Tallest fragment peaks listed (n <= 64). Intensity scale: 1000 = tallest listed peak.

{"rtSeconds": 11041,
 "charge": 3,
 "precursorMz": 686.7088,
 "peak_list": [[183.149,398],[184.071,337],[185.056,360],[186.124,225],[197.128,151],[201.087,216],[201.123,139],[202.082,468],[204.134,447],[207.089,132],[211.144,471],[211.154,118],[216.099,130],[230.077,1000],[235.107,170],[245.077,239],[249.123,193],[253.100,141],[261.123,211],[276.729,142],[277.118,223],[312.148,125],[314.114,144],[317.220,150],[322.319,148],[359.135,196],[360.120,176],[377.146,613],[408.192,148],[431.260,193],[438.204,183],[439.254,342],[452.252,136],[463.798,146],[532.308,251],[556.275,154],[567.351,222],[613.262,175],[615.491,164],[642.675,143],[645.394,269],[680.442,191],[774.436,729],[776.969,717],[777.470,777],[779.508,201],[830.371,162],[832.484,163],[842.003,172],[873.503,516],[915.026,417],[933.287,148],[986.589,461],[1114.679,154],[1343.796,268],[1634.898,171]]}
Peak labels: 183.149 (int. PL-CO), 186.124 (y(2)-H2O), 202.082 (a(2)), 204.134 (y(2)), 211.144 (int. PL), 216.099 (int. TN), 230.077 (b(2)), 249.123 (int. FE-CO), 277.118 (int. FE), 317.220 (y(3)), 359.135 (b(3)-H2O), 360.120 (b(3)-NH3), 377.146 (b(3)), 431.260 (y(4)), 439.254 (int. PLLD), 532.308 (y(5)), 567.351 (int. PLLDK), 645.394 (y(6)), 774.436 (y(7)), 776.969 (y(14)++), 777.470 (y(14)++ isotope), 832.484 (y(15)-H2O++), 873.503 (y(8)), 915.026 (y(16)++), 986.589 (y(9)), 1114.679 (y(10))
Suggested sequence: NDFEPLLDKLVEITNIGK (99%)
Modifications: none | Theoretical neutral mass: 2057.1045 Da | Mass error: +0.0 ppm | Source protein: ABC transporter, ATP-binding protein (CT0668, Q8KEM0) | Position in protein: 105-122 | Protein's organism: Chlorobaculum tepidum | Neutral mass: 2057.105 Da

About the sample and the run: The sample was taken from Chlorobaculum tepidum TLS. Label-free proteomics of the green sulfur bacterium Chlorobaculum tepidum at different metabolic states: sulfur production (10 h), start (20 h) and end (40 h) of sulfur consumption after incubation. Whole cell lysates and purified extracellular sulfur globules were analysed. Experimental condition: material: whole cell lysate; time: 40 hours post incubation. The peptides come from proteins digested with trypsin. The spectra were recorded with HCD fragmentation.